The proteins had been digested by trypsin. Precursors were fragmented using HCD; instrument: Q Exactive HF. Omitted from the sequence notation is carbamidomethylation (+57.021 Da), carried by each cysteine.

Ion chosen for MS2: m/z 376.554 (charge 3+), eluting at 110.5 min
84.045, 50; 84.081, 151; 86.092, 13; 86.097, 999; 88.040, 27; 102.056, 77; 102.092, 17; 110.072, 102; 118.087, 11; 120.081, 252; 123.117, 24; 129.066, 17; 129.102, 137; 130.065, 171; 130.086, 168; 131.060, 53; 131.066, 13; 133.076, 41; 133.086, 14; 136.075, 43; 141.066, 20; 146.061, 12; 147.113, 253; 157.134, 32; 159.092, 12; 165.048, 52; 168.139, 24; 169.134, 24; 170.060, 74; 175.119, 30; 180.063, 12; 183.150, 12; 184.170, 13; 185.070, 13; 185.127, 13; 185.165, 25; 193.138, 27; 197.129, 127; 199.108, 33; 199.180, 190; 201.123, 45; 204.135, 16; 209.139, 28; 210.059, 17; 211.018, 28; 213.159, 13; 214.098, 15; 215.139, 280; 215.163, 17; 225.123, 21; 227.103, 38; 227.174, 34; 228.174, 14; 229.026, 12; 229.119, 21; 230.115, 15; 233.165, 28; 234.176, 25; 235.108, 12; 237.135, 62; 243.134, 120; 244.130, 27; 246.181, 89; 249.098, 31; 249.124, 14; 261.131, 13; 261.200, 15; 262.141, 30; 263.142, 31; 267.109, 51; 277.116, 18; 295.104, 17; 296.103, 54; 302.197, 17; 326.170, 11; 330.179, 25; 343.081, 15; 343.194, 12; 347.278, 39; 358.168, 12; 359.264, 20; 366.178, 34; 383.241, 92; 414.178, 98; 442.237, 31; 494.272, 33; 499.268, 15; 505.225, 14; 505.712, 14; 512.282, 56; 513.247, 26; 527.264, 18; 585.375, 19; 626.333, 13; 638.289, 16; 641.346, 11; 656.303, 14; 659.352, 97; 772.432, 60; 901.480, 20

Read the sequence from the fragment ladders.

With m/z 376.554 and charge 3+, the precursor has a neutral mass of 1126.640 Da.

Series: y; read from: C-terminus; start: water plus a proton (19.018):
y1 147.113: +128.095 = K
y2 246.181: +99.068 = V
y3 383.241: +137.060 = H
y4 512.282: +129.041 = E
y5 659.352: +147.070 = F
y6 772.432: +113.080 = L/I
y7 901.480: +129.048 = E
Remaining mass between the last y ion and MH+: 226.17 = perhaps L/I + L/I

That gives <gap 226.17>ELFEHVK; these steps do not settle the rest. L = Leu or Ile.

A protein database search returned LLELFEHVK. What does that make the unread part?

- LL: calculated 226.168, observed 226.17
Whole peptide: calculated 1126.639 Da, measured 1126.640.

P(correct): 99%
Assigned peaks: 84.05 -> imm. E-H2O, 84.08 -> imm. K-NH3, 86.10 -> imm. L/I, 102.06 -> imm. E, 110.07 -> imm. H, 120.08 -> imm. F, 129.10 -> y1-H2O, 130.09 -> y1-NH3, 147.11 -> y1, 199.18 -> a2, 209.14 -> int. HV-CO, 215.14 -> int. LE-CO, 225.12 -> int. LE-H2O, 227.17 -> b2, 237.14 -> int. HV, 243.13 -> int. LE, 246.18 -> y2, 249.10 -> int. EH-H2O, 249.12 -> int. FE-CO, 267.11 -> int. EH, 277.12 -> int. FE, 330.18 -> y5++, 366.18 -> int. EHV, 383.24 -> y3, 414.18 -> int. FEH, 442.24 -> y7-H2O++, 494.27 -> y4-H2O, 499.27 -> y8-NH3++, 512.28 -> y4, 513.25 -> int. FEHV, 527.26 -> int. LFEH, 641.35 -> y5-H2O, 659.35 -> y5, 772.43 -> y6, 901.48 -> y7